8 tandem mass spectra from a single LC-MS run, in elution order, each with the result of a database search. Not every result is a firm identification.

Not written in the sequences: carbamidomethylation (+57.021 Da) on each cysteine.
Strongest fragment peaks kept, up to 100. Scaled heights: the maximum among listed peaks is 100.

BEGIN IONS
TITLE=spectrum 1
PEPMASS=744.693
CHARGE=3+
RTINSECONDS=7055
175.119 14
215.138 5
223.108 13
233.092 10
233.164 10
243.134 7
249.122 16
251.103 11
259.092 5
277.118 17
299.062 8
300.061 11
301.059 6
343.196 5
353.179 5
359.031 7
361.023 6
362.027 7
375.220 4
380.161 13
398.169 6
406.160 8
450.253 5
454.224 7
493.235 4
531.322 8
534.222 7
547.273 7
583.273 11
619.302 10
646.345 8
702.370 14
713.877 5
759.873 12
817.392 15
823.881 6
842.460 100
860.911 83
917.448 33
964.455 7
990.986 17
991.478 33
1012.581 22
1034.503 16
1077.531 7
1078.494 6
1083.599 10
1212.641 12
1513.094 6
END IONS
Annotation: y1 +R at 175.119; y4 +LKD at 531.322; y5 +D at 646.345; y7^2 +RP at 450.253; y11^2 at 702.370; y12^2 +D at 759.873; y13^2 +D at 817.392; y14^2 +S at 860.911; y15^2 +L at 917.448; y16^2 +F at 990.986; y17^2 +S at 1034.503; b2 +YS at 251.103; b3 +F at 398.169; b2-H2O at 233.092; b3-H2O at 380.161; b4-H2O at 493.235; a2 at 223.108; internal-EE at 259.092
Plausible peptides:
1. YSFLSDDFVEERPDLKDR at M+1 0.99
Molecular formula: C99H147N25O34
Monoisotopic mass: 2230.0542 Da
Bond coverage: 11 of 17

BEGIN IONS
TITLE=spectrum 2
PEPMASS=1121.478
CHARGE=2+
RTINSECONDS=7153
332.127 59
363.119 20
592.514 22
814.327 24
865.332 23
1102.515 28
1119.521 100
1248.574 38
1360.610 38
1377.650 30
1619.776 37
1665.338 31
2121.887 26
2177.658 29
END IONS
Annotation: y10 at 1119.521; y11 +E at 1248.574; b3 +AME at 332.127; b7 at 865.332; y10-NH3 at 1102.515
Plausible peptides:
1. AMEMCEIQEPDEANGFIEK at M+1 0.60
2. something else 0.40

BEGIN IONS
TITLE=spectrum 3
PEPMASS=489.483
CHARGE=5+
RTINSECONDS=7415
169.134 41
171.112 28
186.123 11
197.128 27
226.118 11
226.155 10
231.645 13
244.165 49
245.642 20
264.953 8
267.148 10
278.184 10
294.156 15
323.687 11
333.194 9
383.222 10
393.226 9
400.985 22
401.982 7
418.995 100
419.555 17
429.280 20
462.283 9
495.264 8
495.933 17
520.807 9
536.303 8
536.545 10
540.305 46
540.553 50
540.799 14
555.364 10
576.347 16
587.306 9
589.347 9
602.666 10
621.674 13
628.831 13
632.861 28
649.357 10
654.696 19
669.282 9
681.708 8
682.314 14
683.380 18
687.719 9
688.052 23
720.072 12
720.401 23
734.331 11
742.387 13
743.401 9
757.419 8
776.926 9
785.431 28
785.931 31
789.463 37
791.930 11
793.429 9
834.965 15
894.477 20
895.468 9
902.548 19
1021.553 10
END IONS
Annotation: y2 +PK at 244.165; y4 +GK at 429.280; y5 +F at 576.347; y7 +NV at 789.463; y8 +I at 902.548; y11^2 +PQH at 632.861; y12^2 +T at 683.380; y14^2 +GF at 785.431; y15^2 +V at 834.965; y16^3 +H at 602.666; y17^3 +G at 621.674; y18^3 +V at 654.696; y19^3 +V at 687.719; y20^3 +P at 720.072; b2 +IG at 171.112; b12^2 at 589.347; y2-H2O at 226.155; y14-NH3^2 at 776.926; internal-VGH at 294.156; internal-FGK at 333.194; internal-VVGH at 393.226; y19^3+i at 688.052; y20^3+i at 720.401; y14^2+i at 785.931
Plausible peptides:
1. IGIPVVGHVGFTPQHINVFGKPK at M+2 0.99
Molecular formula: C116H181N31O27
Monoisotopic mass: 2440.3743 Da
Bond coverage: 15 of 22

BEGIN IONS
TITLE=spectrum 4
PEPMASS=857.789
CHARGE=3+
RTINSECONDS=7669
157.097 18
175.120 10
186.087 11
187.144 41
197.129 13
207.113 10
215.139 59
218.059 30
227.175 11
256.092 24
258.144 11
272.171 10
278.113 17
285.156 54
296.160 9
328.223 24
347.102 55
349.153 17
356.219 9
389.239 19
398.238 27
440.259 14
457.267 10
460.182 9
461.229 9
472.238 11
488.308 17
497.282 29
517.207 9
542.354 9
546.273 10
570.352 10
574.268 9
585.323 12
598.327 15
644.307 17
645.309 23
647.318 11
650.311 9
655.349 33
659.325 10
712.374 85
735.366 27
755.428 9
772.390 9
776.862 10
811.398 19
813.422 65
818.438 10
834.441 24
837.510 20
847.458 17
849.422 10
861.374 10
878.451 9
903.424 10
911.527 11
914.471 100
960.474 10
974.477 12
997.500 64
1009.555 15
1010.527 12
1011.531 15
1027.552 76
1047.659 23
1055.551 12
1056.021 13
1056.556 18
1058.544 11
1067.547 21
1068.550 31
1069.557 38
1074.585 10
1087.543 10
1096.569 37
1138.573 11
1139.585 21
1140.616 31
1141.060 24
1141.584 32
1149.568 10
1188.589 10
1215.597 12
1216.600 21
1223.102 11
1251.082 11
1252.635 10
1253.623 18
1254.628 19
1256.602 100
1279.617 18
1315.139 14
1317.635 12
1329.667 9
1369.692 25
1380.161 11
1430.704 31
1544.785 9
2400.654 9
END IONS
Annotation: y1 +R at 175.120; y2 +P at 272.171; y4 +PA at 440.259; y5 +G at 497.282; y6 +T at 598.327; y7 +G at 655.349; y8 +G at 712.374; y9 +T at 813.422; y10 +T at 914.471; y11 +L at 1027.552; y12 +I at 1140.616; b2 +TL at 215.139; b3 +I at 328.223; b4 +E at 457.267; b5 +L at 570.352; b12 at 1317.635; b12^2 at 659.325; b13 +L at 1430.704; b14^2 +I at 772.390; y11-H2O at 1009.555; y11-NH3 at 1010.527; y17-H2O^2 at 834.441; b2-H2O at 197.129; b12-H2O^2 at 650.311; b23-NH3^2 at 1141.584; a2 at 187.144; a5 at 542.354; internal-LIE at 356.219; y11-NH3+i at 1011.531
Plausible peptides:
1. TLIELADEKGCSLILTTGGTGPAPR at M+1 0.99
Molecular formula: C110H188N30O38S
Monoisotopic mass: 2569.3422 Da
Bond coverage: 16 of 24

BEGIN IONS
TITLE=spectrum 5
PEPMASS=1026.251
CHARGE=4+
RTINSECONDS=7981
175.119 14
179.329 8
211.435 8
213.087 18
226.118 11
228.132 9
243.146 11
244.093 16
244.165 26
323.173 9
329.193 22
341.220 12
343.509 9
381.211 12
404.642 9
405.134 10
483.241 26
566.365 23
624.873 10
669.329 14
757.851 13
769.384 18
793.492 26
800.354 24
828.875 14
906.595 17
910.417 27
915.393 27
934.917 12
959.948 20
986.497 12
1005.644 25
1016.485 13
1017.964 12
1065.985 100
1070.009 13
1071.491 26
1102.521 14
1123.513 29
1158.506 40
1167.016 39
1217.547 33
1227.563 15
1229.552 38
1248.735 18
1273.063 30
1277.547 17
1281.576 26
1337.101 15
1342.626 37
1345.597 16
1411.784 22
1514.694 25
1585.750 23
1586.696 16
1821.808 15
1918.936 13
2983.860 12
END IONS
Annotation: y1 +R at 175.119; y4 +GNH at 483.241; y5 +W at 669.329; y6 +M at 800.354; y7 +D at 915.393; y9 +GV at 1071.491; y10 +S at 1158.506; y11 +A at 1229.552; y12 +I at 1342.626; y14 +GD at 1514.694; y14^2 at 757.851; y16^2 +AA at 828.875; y17^2 +Y at 910.417; y18^2 +V at 959.948; y20^2 +PD at 1065.985; y21^2 +D at 1123.513; y22^2 +S at 1167.016; y23^2 +T at 1217.547; y24^2 +Q at 1281.576; y25^2 +Q at 1345.597; b2 +LN at 228.132; b5 +KPI at 566.365; b8 +GGI at 793.492; b10 +LV at 1005.644; b12 +NE at 1248.735; b12^2 at 624.873; b13 +Y at 1411.784; y24-NH3^2 at 1273.063; y25-NH3^2 at 1337.101; internal-DP at 213.087; internal-NK at 243.146; internal-NE at 244.093; internal-IGGI at 341.220
Plausible peptides:
1. LNKPIGGILVNEYQQTSDPDVYAAGDIASGVDMWGNHR at M+1 0.99
Molecular formula: C179H274N50O59S
Monoisotopic mass: 4099.9698 Da
Bond coverage: 24 of 37

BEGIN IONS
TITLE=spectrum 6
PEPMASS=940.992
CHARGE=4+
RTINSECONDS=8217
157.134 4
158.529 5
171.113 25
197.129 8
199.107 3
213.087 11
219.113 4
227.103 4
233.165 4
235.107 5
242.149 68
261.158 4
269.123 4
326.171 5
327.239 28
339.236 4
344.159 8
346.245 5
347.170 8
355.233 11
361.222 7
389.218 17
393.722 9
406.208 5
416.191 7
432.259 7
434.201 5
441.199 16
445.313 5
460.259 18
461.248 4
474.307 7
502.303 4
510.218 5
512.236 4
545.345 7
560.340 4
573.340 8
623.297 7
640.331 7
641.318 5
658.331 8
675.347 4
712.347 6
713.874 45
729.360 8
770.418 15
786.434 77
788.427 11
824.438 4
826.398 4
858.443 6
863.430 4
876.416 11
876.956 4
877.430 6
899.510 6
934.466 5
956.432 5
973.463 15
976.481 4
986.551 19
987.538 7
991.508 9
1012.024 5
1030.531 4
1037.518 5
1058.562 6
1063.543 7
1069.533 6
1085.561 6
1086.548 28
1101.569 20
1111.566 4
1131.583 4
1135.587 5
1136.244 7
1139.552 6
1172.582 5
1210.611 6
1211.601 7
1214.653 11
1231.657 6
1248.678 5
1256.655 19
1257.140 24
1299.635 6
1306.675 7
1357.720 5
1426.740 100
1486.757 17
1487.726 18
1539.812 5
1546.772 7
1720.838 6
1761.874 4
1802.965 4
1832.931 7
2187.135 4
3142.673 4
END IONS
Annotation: y3 +AKK at 346.245; y4 +V at 445.313; y5 +D at 560.340; y7 +PE at 786.434; y7^2 at 393.722; y8 +I at 899.510; y9 +S at 986.551; y10 +D at 1101.569; y11 +L at 1214.653; y13 +PD at 1426.740; y13^2 at 713.874; y14 +L at 1539.812; y14^2 at 770.418; y22^2 at 1256.655; y26^2 at 1486.757; y26^3 at 991.508; b2 +IG at 171.113; b3 +A at 242.149; b4 +I at 355.233; b5 +F at 502.303; b6 +A at 573.340; b9 +GGT at 788.427; b13 at 1248.678; b20^2 at 1037.518; b11-H2O at 1030.531; b12-H2O at 1131.583; a4 at 327.239; a5 at 474.307; a6 at 545.345; internal-VP at 197.129; internal-TP at 199.107; internal-PD at 213.087; internal-FA at 219.113; internal-PE at 227.103; internal-IF-CO at 233.165; internal-IF at 261.158; internal-LPD at 326.171; internal-PLK at 339.236; internal-GAIF at 389.218; internal-PDLD at 441.199; internal-PEDVA at 512.236; internal-PEDVAK at 640.331; internal-PLKEEN[+0.9840] at 712.347
Plausible peptides:
1. IGAIFAGGTPYTVPLKEEN[+0.9840]NFLPDLDSIPEDVAKK at M+1 0.45
2. IGAIFAGGTPYTVPLKEENN[+0.9840]FLPDLDSIPEDVAKK at M+1 0.45

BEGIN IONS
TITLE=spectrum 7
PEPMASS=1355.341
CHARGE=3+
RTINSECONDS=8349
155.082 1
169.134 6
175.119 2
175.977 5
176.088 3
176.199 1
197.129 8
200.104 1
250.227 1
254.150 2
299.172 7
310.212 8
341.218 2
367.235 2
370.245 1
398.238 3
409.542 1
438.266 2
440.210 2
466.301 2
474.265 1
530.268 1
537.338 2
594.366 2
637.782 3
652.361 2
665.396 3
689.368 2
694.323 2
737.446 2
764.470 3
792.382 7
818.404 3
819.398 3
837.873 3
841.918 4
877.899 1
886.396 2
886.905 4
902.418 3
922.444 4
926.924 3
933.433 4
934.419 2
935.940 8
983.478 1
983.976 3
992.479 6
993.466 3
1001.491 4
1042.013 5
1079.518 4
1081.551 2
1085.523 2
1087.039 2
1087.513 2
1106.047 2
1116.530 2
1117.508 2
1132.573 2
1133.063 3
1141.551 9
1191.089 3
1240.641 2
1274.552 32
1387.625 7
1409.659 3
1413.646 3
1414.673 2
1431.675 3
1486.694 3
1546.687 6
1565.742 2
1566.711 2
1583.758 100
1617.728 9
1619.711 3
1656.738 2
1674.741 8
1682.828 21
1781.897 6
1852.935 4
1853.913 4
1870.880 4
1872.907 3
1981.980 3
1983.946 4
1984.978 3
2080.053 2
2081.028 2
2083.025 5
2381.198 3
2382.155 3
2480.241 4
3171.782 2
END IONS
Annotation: y1 +R at 175.119; y4 +LAD at 474.265; y6 +NT at 689.368; y7 +E at 818.404; y8 +D at 933.433; y11 +PED at 1274.552; y11^2 at 637.782; y12 +L at 1387.625; y12^2 at 694.323; y13 +V at 1486.694; y14 +P at 1583.758; y14^2 at 792.382; y15 +V at 1682.828; y15^2 at 841.918; y16 +V at 1781.897; y17 +A at 1852.935; y19 +VQ at 2080.053; b8 at 902.418; b9 +V at 1001.491; b10 +D at 1116.530; b13 +ESV at 1431.675; b14 +D at 1546.687; b15 +A at 1617.728; b16 +G at 1674.741; b16^2 at 837.873; b17^2 +P at 886.396; b18 +V at 1870.880; b18^2 at 935.940; b19 +I at 1983.946; b19^2 at 992.479; b20 +V at 2083.025; b20^2 at 1042.013; b21^2 +Q at 1106.047; b22^2 +A at 1141.551; b23 +V at 2381.198; b23^2 at 1191.089; b24 +V at 2480.241; b24^2 at 1240.641; y14-H2O at 1565.742; y14-NH3 at 1566.711; b9-H2O at 983.478; b13-H2O at 1413.646; b16-H2O at 1656.738; b18-H2O^2 at 926.924; b22-H2O^2 at 1132.573; b22-NH3^2 at 1133.063; internal-GP at 155.082; internal-PV-CO at 169.134; internal-PV at 197.129; internal-QA at 200.104; internal-GPV at 254.150; internal-VQA at 299.172; internal-PVI at 310.212; internal-IVQ at 341.218; internal-GPVI at 367.235; internal-VQAV at 398.238; internal-PVIVQ at 537.338; b17^2+i at 886.905
Plausible peptides:
1. FSGCTVHIVDESVDAGPVIVQAVVPVLPEDDENTLADR at M+1 0.99
Molecular formula: C176H280N46O62S
Monoisotopic mass: 4061.9892 Da
Bond coverage: 23 of 37

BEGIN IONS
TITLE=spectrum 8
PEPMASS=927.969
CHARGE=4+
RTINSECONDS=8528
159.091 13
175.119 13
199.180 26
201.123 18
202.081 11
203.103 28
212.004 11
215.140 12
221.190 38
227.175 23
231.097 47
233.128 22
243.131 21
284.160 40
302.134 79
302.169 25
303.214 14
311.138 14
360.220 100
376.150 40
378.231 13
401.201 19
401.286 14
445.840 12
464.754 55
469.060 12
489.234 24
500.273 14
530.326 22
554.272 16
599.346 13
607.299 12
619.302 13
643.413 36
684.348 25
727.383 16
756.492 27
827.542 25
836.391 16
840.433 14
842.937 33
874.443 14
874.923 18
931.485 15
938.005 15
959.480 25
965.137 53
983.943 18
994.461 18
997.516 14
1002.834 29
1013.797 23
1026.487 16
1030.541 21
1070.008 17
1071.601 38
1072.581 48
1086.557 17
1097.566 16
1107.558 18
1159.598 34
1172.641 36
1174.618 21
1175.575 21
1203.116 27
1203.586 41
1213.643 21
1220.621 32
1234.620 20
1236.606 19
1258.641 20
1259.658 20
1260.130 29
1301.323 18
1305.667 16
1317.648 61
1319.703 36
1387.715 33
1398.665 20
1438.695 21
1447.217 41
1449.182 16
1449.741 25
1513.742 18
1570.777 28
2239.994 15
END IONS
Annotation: y2 +RK at 303.214; y7^2 at 464.754; y9 +WV at 1213.643; y23^2 at 1398.665; y24^2 +P at 1447.217; y24^3 at 965.137; y25^3 +L at 1002.834; b2 +TE at 231.097; b3 +A at 302.134; b4 +V at 401.201; y24-NH3^2 at 1438.695; b7-H2O at 684.348; a2 at 203.103; internal-TSL-H2O at 284.160; internal-TSL at 302.169; internal-PYD at 376.150; internal-LPYD at 489.234; immonium W at 159.091
Plausible peptides:
1. TEAVTSLLPYDLGWENVHIGPSDWVPWLNDRK at M+1 0.45
2. TEAVTSLLPYDLGWEN[+0.9840]VHIGPSDWVPWLNDRK 0.40
3. something else 0.15
Either deamidation, or the instrument picked a heavier isotope.

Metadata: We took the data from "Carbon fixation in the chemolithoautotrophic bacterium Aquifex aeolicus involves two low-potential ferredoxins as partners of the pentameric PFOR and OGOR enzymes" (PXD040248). The sample comes from Aquifex aeolicus. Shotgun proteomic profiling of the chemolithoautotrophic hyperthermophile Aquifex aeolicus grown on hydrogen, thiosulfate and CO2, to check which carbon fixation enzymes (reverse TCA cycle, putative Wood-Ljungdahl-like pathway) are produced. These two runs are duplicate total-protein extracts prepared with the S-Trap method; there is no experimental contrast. Recorded for this sample: strain: VF5; material: cells; medium: SME mineral medium with H2/CO2 and thiosulfate; time: late exponential phase; extract: soluble fraction. For digestion, trypsin was used. Acquired on Q Exactive with HCD.